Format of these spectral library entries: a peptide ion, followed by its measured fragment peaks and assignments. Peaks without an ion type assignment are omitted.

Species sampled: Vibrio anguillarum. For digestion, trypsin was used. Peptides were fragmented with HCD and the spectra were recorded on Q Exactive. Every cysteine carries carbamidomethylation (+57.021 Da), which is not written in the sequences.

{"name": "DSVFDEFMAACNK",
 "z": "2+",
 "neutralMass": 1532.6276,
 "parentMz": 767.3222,
 "peaks": [[120.081, 100, "F immonium"], [129.102, 46, "y1-H2O"], [130.086, 13, "y1-NH3"], [133.043, 9, "C(cam) immonium"], [147.113, 24, "y1"], [175.071, 12, "a2"], [185.056, 9, "b2-H2O"], [203.066, 22, "b2"], [244.129, 7, "y2-NH3"], [261.156, 15, "y2"], [284.124, 46, "b3-H2O"], [302.135, 9, "b3"], [392.145, 10, "int FDE"], [404.159, 7, "y3-NH3"], [421.187, 20, "y3"], [492.223, 11, "y4"], [563.261, 14, "y5"], [694.302, 9, "y6"], [841.368, 6, "y7"], [1085.441, 7, "y9"]]}
Confidence: 0.99